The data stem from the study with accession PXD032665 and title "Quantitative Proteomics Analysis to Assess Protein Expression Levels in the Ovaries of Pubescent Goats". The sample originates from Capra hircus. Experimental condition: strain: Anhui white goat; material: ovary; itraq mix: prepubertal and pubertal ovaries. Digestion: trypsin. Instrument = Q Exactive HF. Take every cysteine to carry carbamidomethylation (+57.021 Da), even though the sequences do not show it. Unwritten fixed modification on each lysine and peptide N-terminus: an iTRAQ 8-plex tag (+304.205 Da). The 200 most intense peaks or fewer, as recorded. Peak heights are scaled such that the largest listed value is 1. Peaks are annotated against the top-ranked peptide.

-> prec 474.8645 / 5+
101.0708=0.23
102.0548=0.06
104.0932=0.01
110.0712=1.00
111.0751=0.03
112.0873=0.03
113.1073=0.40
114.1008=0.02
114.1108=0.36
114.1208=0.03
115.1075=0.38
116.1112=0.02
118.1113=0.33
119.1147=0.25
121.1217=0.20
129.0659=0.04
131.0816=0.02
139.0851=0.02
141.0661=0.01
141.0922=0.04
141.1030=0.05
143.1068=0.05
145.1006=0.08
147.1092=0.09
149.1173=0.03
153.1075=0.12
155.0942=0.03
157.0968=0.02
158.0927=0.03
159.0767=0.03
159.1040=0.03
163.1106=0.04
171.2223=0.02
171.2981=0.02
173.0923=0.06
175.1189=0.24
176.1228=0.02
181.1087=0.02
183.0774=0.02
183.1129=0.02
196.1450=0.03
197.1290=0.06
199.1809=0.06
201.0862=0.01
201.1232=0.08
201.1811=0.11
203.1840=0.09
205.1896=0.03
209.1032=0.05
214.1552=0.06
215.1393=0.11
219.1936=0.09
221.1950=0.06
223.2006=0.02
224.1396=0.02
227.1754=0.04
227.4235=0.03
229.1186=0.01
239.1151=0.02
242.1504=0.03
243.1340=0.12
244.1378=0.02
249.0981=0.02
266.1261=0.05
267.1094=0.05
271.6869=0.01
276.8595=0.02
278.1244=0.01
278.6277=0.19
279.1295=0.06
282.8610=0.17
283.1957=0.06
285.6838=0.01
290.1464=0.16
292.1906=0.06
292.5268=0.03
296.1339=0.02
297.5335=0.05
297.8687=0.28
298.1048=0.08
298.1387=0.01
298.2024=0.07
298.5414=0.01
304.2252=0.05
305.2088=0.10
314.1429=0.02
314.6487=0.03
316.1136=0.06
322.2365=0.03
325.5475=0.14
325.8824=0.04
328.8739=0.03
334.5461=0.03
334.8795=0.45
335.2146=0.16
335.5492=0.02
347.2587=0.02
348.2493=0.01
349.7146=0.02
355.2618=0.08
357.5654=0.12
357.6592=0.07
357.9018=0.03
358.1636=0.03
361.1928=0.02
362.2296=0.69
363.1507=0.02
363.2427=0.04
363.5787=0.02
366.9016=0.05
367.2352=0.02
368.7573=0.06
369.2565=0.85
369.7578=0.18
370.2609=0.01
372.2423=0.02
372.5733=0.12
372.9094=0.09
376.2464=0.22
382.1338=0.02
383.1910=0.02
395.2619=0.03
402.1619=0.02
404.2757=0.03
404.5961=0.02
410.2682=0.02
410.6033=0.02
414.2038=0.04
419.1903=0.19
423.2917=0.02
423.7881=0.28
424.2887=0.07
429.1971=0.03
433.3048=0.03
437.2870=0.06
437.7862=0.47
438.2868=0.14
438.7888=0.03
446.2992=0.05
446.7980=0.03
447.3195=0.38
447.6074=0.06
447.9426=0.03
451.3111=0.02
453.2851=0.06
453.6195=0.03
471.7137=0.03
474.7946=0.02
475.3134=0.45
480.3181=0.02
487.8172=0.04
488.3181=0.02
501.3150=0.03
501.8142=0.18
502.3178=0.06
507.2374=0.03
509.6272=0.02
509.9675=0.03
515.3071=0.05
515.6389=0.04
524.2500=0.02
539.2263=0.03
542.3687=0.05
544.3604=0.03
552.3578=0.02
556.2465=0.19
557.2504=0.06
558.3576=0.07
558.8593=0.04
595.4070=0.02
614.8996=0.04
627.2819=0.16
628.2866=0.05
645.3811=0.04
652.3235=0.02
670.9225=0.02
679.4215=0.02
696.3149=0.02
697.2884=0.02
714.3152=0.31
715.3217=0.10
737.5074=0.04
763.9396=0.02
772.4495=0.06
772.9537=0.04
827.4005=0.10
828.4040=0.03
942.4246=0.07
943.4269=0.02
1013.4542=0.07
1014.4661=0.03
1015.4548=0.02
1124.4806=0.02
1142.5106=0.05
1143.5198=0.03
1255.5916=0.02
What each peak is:
y(1): 175.1189
y(2): 290.1464
y(3): 419.1903
y(4): 556.2465
y(4)^2+: 278.6277
y(5): 627.2819
y(5)^2+: 314.1429
y(6): 714.3152
y(6)^2+: 357.6592
y(7): 827.4005
y(7)^2+: 414.2038
y(8): 942.4246
y(8)^2+: 471.7137
y(9): 1013.4542
y(9)^2+: 507.2374
y(10): 1142.5106
y(11): 1255.5916
b(1): 737.5074
b(1)^2+: 369.2565
b(2)^2+: 437.7862
b(2)^3+: 292.1906
b(3)^2+: 501.8142
b(3)^3+: 334.8795
b(4)^2+: 558.3576
b(4)^3+: 372.5733
b(5)^2+: 614.8996
b(5)^3+: 410.2682
b(6)^2+: 679.4215
b(6)^3+: 453.2851
b(8)^2+: 772.4495
b(8)^3+: 515.3071
y(1)-17: 158.0927
y(3)-17: 402.1619
y(4)-17: 539.2263
y(6)-18: 696.3149
y(6)-17: 697.2884
y(10)-18: 1124.4806
b(8)-17^2+: 763.9396
internal-SA-28: 131.0816
internal-SA-18: 141.0661
internal-SA: 159.0767
internal-EA-28: 173.0923
internal-AH-28: 181.1087
internal-EA-18: 183.0774
internal-IS-18: 183.1129
internal-LL-28: 199.1809
internal-EA: 201.0862
internal-IS: 201.1232
internal-AH: 209.1032
internal-QL-28: 214.1552
internal-LE-28: 215.1393
internal-LL: 227.1754
internal-DI: 229.1186
internal-HE-28: 239.1151
internal-QL: 242.1504
internal-LE: 243.1340
internal-HE-18: 249.0981
internal-HQ: 266.1261
internal-HE: 267.1094
internal-SAH-18: 278.1244
internal-SAH: 296.1339
internal-EAD-18: 298.1048
internal-EAD: 316.1136
internal-HED: 382.1338
internal-LEAD: 429.1971
imm. Q: 101.0708
imm. E: 102.0548
imm. H: 110.0712
imm. R-17: 112.0873
cleaved tag: 305.2088
reporter ion: 113.1073
reporter ion: 114.1108
reporter ion: 114.1208
reporter ion: 115.1075
reporter ion: 116.1112
reporter ion: 118.1113
reporter ion: 119.1147
reporter ion: 121.1217
imm. H M+1: 111.0751
y(1) M+1: 176.1228
internal-LE M+1: 244.1378
y(4)^2+ M+1: 279.1295
b(2)^3+ M+1: 292.5268
b(3)^3+ M+1: 335.2146
b(3)^3+ M+2: 335.5492
y(6)^2+ M+1: 358.1636
b(1)^2+ M+1: 369.7578
b(1)^2+ M+2: 370.2609
b(4)^3+ M+1: 372.9094
b(5)^3+ M+1: 410.6033
b(2)^2+ M+1: 438.2868
b(2)^2+ M+2: 438.7888
b(6)^3+ M+1: 453.6195
b(3)^2+ M+1: 502.3178
b(8)^3+ M+1: 515.6389
y(4) M+1: 557.2504
b(4)^2+ M+1: 558.8593
y(5) M+1: 628.2866
y(6) M+1: 715.3217
b(8)^2+ M+1: 772.9537
y(7) M+1: 828.4040
y(8) M+1: 943.4269
y(9) M+1: 1014.4661
y(10) M+1: 1143.5198
Best candidate: KHQLLEADISAHEDR
Reliability: confident
Modified residues: only the fixed ones
Molecular formula: C88[13C]14H168N30[15N]2O32
Error: -2.2 ppm
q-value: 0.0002